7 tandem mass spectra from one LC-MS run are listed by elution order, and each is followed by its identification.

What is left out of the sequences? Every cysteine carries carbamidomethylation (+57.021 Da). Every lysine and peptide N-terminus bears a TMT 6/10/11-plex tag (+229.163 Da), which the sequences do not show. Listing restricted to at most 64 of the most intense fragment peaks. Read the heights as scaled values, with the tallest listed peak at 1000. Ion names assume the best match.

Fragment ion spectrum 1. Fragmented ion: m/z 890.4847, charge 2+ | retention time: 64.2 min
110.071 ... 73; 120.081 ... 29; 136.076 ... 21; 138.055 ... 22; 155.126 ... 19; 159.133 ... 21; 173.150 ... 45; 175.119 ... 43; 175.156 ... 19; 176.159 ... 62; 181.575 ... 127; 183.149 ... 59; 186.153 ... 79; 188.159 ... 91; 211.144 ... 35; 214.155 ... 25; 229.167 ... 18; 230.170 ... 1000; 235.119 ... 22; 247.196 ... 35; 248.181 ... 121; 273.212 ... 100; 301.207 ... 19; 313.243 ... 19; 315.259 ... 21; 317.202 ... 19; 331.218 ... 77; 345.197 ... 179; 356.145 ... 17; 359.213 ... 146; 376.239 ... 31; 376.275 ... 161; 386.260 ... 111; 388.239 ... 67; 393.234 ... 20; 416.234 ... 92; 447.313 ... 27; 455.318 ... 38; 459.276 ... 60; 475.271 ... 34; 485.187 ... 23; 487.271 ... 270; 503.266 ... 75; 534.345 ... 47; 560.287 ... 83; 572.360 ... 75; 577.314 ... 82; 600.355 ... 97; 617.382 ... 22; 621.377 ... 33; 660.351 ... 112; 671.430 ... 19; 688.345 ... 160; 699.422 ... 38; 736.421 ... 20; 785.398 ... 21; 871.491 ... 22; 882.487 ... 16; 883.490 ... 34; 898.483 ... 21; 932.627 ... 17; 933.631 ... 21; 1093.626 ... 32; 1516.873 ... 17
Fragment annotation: 376.28 = y1 +K; 447.31 = y2 +A; 534.35 = y3 +S; 621.38 = y4 +S; 882.49 = y6 +FN; 345.20 = b1 +D; 416.23 = b2 +A; 503.27 = b3 +S; 560.29 = b4 +G; 688.35 = b5 +Q; 785.40 = b6 +P; 898.48 = b7 +I; 317.20 = a1; 388.24 = a2; 475.27 = a3; 660.35 = a5; 120.08 = imm. F; 230.17 = intact tag
Proposed peptides:
1. DASGQPIFNSSAK (confidence 99%)
Theoretical neutral mass: 1778.9569 Da
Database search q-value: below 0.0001
Protein match: NF-kappa-B-repressing factor (Nkrf, Q8BY02)

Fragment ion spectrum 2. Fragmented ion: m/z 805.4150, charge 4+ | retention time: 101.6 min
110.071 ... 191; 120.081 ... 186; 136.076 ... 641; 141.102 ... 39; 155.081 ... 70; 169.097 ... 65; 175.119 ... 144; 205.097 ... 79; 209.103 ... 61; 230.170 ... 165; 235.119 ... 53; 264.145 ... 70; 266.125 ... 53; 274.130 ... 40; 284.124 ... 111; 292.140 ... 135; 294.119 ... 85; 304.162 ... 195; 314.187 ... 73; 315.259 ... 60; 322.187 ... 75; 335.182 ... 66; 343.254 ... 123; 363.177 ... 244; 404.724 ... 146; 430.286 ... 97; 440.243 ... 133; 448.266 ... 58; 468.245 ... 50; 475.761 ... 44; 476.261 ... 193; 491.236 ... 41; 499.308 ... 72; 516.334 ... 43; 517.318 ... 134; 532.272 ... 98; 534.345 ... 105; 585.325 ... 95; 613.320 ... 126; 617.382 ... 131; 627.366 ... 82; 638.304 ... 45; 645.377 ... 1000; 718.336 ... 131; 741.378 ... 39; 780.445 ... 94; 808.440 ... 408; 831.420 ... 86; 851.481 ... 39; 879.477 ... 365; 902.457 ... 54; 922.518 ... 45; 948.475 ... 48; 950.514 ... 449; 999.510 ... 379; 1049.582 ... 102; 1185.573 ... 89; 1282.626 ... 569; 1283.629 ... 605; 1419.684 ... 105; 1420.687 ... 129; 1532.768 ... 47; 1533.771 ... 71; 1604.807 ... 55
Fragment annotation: 175.12 = y1 +R; 304.16 = y2 +E; 532.27 = y4 +VE; 718.34 = y6 +GE; 831.42 = y7 +L; 902.46 = y8 +A; 999.51 = y9 +P; 1185.57 = y11 +GE; 1282.63 = y12 +P; 1419.68 = y13 +H; 1532.77 = y14 +L; 343.25 = b1 +L; 430.29 = b2 +S; 517.32 = b3 +S; 645.38 = b4 +Q; 808.44 = b5 +Y; 879.48 = b6 +A; 950.51 = b7 +A; 1049.58 = b8 +V; 499.31 = b3-H2O; 627.37 = b4-H2O; 315.26 = a1; 617.38 = a4; 780.45 = a5; 851.48 = a6; 922.52 = a7; 141.10 = internal-AP-CO; 155.08 = internal-PG; 169.10 = internal-AP; 205.10 = internal-FG; 209.10 = internal-HA; 235.12 = internal-HP; 266.13 = internal-GHA; 284.12 = internal-PGE; 292.14 = internal-PGH; 322.19 = internal-HAL; 363.18 = internal-APGH; 468.25 = internal-PALGE; 476.26 = internal-PGHAL; 613.32 = internal-PGHALH; 110.07 = imm. H; 120.08 = imm. F; 136.08 = imm. Y; 230.17 = intact tag; 1283.63 = y12 13C; 1420.69 = y13 13C; 1533.77 = y14 13C
Proposed peptides:
1. LSSQYAAVFGAPGHALHPGEPALGEVEER (confidence 99%)
Theoretical neutral mass: 3217.6359 Da
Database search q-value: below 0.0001
Protein match: Microtubule-associated protein 1A (Map1a, Q9QYR6)

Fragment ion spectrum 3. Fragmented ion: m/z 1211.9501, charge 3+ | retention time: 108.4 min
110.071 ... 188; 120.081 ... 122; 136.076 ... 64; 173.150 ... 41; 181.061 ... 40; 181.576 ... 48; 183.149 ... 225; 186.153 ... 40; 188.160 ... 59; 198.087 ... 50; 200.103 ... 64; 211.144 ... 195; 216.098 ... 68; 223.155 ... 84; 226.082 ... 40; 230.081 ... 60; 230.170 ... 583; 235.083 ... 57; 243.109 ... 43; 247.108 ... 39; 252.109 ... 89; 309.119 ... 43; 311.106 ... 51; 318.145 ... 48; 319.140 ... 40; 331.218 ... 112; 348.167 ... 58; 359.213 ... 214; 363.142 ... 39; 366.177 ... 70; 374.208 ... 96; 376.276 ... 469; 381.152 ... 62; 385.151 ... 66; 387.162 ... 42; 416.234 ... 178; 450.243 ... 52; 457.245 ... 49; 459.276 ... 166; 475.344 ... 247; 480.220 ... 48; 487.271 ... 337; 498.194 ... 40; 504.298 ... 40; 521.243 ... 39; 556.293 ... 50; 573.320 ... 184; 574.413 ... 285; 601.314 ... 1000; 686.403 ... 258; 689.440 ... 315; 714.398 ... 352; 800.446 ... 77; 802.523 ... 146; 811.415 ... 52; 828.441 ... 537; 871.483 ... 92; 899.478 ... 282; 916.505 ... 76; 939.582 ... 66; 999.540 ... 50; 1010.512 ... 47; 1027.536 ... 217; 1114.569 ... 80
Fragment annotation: 376.28 = y1 +K; 475.34 = y2 +V; 574.41 = y3 +V; 689.44 = y4 +D; 802.52 = y5 +I; 939.58 = y6 +H; 359.21 = b1 +E; 416.23 = b2 +G; 487.27 = b3 +A; 601.31 = b4 +N; 714.40 = b5 +I; 828.44 = b6 +N; 899.48 = b7 +A; 1027.54 = b8 +Q; 1114.57 = b9 +S; 811.42 = b6-NH3; 1010.51 = b8-NH3; 331.22 = a1; 459.28 = a3; 573.32 = a4; 686.40 = a5; 800.45 = a6; 871.48 = a7; 999.54 = a8; 183.15 = internal-PL-CO; 198.09 = internal-QS-H2O; 200.10 = internal-AQ; 211.14 = internal-PL; 216.10 = internal-QS; 243.11 = internal-QN; 252.11 = internal-NH; 311.11 = internal-YM(+15.99); 319.14 = internal-NGF; 363.14 = internal-ENH-H2O; 366.18 = internal-HID; 374.21 = internal-PLY; 381.15 = internal-ENH; 387.16 = internal-SQNG; 480.22 = internal-NHID; 521.24 = internal-PLYM(+15.99); 110.07 = imm. H; 120.08 = imm. F; 136.08 = imm. Y; 230.17 = intact tag
Proposed peptides:
1. EGANINAQSQNGFTPLYM(+15.99)AAQENHIDVVK (confidence 99%)
Theoretical neutral mass: 3632.8299 Da
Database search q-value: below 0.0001
Protein match: Ankyrin-2 (Ank2, Q8C8R3)

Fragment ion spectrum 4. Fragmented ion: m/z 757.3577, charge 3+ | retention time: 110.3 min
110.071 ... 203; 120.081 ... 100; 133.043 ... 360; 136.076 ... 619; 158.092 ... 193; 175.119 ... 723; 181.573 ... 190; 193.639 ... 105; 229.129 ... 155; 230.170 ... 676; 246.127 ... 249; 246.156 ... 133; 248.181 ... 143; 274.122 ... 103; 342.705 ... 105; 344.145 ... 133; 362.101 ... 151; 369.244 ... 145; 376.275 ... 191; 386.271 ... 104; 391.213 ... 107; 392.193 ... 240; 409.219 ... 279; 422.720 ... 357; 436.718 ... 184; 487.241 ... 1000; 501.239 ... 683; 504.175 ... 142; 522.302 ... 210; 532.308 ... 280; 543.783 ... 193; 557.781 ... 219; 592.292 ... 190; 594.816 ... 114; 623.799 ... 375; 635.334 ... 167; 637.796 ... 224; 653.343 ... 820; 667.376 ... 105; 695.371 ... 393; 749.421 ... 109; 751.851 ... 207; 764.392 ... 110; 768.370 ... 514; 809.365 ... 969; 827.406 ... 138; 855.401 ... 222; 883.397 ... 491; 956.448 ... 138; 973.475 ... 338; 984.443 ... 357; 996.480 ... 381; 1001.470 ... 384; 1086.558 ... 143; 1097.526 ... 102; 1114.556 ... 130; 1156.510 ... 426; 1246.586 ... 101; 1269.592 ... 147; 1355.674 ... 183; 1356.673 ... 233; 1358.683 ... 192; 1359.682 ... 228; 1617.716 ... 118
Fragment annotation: 175.12 = y1 +R; 246.16 = y2 +A; 409.22 = y3 +Y; 522.30 = y4 +L; 653.34 = y5 +M; 768.37 = y6 +D; 883.40 = y7 +D; 996.48 = y8 +L; 1156.51 = y9 +C; 1269.59 = y10 +L; 386.27 = b1 +R; 193.64 = b1 2+; 436.72 = b4 2+ +YYC; 1001.47 = b5 +E; 501.24 = b5 2+; 1114.56 = b6 +L; 557.78 = b6 2+; 637.80 = b7 2+ +C; 751.85 = b9 2+ +LD; 1617.72 = b10 +D; 809.37 = b10 2+; 158.09 = y1-NH3; 229.13 = y2-NH3; 392.19 = y3-NH3; 532.31 = b2-NH3; 695.37 = b3-NH3; 855.40 = b4-NH3; 984.44 = b5-NH3; 1097.53 = b6-NH3; 973.48 = a5; 1086.56 = a6; 246.13 = internal-LC-CO; 274.12 = internal-LC; 344.15 = internal-LDD; 362.10 = internal-DDM; 504.18 = internal-CLDD; 133.04 = imm. C(cam); 136.08 = imm. Y; 230.17 = intact tag
Proposed peptides:
1. RYYCELCLDDMLYAR (confidence 99%)
Theoretical neutral mass: 2269.0533 Da
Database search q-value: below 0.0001
Protein match: Ras/Rap GTPase-activating protein SynGAP (Syngap1, F6SEU4)

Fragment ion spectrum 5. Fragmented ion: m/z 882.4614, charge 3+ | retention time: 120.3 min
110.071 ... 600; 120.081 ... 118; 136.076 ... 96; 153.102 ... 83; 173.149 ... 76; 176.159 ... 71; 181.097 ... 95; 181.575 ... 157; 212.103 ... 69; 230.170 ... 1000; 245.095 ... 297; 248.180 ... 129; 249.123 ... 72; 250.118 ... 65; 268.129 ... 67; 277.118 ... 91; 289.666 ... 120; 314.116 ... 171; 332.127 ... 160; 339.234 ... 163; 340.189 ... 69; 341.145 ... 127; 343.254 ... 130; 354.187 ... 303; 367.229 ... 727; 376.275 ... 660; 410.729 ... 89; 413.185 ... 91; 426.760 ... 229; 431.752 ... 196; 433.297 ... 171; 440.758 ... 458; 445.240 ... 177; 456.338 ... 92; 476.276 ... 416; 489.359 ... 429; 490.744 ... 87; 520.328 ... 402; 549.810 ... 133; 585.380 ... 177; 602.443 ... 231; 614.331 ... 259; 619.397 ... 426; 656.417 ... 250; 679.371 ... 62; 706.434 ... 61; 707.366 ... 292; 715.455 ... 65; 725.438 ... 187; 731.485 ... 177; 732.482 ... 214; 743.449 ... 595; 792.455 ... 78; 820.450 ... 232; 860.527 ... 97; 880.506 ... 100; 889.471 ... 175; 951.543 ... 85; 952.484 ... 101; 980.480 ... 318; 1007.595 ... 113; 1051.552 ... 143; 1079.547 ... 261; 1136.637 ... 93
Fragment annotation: 376.28 = y1 +K; 489.36 = y2 +L; 602.44 = y3 +L; 731.49 = y4 +E; 860.53 = y5 +E; 1007.60 = y6 +F; 1136.64 = y7 +E; 367.23 = b1 +H; 289.67 = b3 2+ +PN; 707.37 = b4 +E; 354.19 = b4 2+; 820.45 = b5 +I; 410.73 = b5 2+; 980.48 = b6 +C; 490.74 = b6 2+; 1079.55 = b7 +V; 339.23 = a1; 679.37 = a4; 792.46 = a5; 952.48 = a6; 1051.55 = a7; 314.12 = internal-PM(+15.99)S-H2O; 332.13 = internal-PM(+15.99)S; 341.15 = internal-PNE; 110.07 = imm. H; 120.08 = imm. F; 230.17 = intact tag
Proposed peptides:
1. HPNEICVPM(+15.99)SVEFEELLK (confidence 99%)
Theoretical neutral mass: 2644.3646 Da
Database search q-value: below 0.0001
Protein match: Splicing factor 3A subunit 3 (Sf3a3, Q9D554)
Probable second peptide in the scan: LLEASHAFEVSDTGNLIVSGK (3+, m/z 882.49): 433.30 = y2; 456.34 = b2; 520.33 = y3; 585.38 = b3; 619.40 = y4; 656.42 = b4; 732.48 = y5; 743.45 = b5; 880.51 = b6; 951.54 = b7

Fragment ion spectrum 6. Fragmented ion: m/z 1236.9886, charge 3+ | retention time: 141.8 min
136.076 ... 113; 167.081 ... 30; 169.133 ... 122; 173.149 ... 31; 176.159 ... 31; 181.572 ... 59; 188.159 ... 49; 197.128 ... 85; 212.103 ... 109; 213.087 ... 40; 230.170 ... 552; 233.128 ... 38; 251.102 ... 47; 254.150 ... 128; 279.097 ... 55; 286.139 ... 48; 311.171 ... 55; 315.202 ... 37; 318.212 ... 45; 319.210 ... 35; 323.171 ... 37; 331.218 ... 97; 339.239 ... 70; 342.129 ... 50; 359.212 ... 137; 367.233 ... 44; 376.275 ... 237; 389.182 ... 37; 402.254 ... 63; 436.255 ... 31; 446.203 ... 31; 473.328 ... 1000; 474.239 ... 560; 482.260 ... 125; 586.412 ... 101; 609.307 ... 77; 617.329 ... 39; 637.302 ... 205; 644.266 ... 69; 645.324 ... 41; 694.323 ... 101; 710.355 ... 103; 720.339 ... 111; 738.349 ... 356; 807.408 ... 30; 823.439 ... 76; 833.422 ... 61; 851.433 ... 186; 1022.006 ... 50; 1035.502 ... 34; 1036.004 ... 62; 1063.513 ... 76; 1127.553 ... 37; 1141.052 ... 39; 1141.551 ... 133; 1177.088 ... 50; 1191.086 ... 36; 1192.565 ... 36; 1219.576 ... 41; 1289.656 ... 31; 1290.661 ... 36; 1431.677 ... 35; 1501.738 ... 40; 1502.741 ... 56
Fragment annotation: 376.28 = y1 +K; 473.33 = y2 +P; 586.41 = y3 +I; 359.21 = b1 +E; 474.24 = b2 +D; 637.30 = b3 +Y; 738.35 = b4 +T; 851.43 = b5 +I; 1063.51 = b7 +PD; 1192.57 = b8 +E; 1035.50 = b15 2+; 1141.05 = b17 2+ +PN; 720.34 = b4-H2O; 833.42 = b5-H2O; 331.22 = a1; 609.31 = a3; 710.36 = a4; 823.44 = a5; 169.13 = internal-VP-CO; 197.13 = internal-VP; 212.10 = internal-PN; 213.09 = internal-PD; 251.10 = internal-DY-CO; 254.15 = internal-PVG; 279.10 = internal-DY; 286.14 = internal-GID; 311.17 = internal-PNV; 342.13 = internal-PDE; 367.23 = internal-PVGI; 389.18 = internal-PYQ; 446.20 = internal-GPYQ; 482.26 = internal-PVGID; 645.32 = internal-PVGIDY; 136.08 = imm. Y; 230.17 = intact tag; 1036.00 = b15 2+ 13C
Proposed peptides:
1. EDYTIPDEYRIGPYQPNVPVGIDYVIPK (confidence 90%)
Theoretical neutral mass: 3707.9493 Da
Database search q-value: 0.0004
Protein match: Matrin-3 (Matr3, Q8K310)

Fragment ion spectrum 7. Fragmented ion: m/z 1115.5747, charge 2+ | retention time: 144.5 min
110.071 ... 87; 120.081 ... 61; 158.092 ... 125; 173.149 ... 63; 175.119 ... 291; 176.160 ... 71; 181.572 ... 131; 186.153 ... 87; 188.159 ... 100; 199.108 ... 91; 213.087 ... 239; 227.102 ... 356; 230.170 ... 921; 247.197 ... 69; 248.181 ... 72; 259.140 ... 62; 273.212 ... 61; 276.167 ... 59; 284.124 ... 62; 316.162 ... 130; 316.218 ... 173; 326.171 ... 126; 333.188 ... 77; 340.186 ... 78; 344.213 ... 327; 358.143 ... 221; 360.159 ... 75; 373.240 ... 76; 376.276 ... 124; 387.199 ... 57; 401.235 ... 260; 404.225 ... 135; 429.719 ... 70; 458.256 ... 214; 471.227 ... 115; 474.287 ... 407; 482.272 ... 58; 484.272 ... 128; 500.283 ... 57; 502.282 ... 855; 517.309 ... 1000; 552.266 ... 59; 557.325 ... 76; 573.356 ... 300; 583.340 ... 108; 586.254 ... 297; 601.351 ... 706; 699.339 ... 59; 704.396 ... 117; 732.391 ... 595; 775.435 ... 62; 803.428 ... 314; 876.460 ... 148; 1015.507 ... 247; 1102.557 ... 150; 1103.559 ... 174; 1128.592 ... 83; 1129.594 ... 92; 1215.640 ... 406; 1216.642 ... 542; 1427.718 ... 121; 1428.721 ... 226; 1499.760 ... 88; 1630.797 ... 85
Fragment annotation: 175.12 = y1 +R; 276.17 = y2 +T; 333.19 = y3 +G; 404.23 = y4 +A; 517.31 = y5 +L; 876.46 = y8 +MLD; 1102.56 = y10 +PE; 1215.64 = y11 +L; 1427.72 = y13 +PD; 344.21 = b1 +N; 401.24 = b2 +G; 502.28 = b3 +T; 601.35 = b4 +V; 732.39 = b5 +M; 803.43 = b6 +A; 1015.51 = b8 +PD; 1128.59 = b9 +L; 158.09 = y1-NH3; 259.14 = y2-NH3; 316.16 = y3-NH3; 387.20 = y4-NH3; 500.28 = y5-NH3; 484.27 = b3-H2O; 583.34 = b4-H2O; 316.22 = a1; 373.24 = a2; 474.29 = a3; 573.36 = a4; 704.40 = a5; 775.44 = a6; 199.11 = internal-PE-CO; 213.09 = internal-PD; 227.10 = internal-PE; 284.12 = internal-APD; 326.17 = internal-PDL; 340.19 = internal-LPE; 358.14 = internal-PEM; 360.16 = internal-MLD; 471.23 = internal-LPEM; 552.27 = internal-PDLPE; 586.25 = internal-PEMLD; 699.34 = internal-PEMLDL; 230.17 = intact tag; 1103.56 = y10 13C; 1129.59 = b9 13C; 1216.64 = y11 13C
Proposed peptides:
1. NGTVMAPDLPEMLDLAGTR (confidence 99%)
Theoretical neutral mass: 2229.1336 Da
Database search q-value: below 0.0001
Protein match: Microtubule-associated protein 2 (Map2, P20357)

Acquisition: The sample originates from Mus musculus. Recorded for this sample: strain: C57BL/6J background; material: hippocampus; time: postnatal day 20; extract: total proteome (phospho-enrichment flow-through), high-pH reversed-phase fraction; tmt mix: 5 control and 5 Ndr1/2 double knockout hippocampi; fraction: high-pH fraction 4. The peptides result from digestion with trypsin. Tandem mass spectra were obtained on Orbitrap Eclipse by means of HCD fragmentation.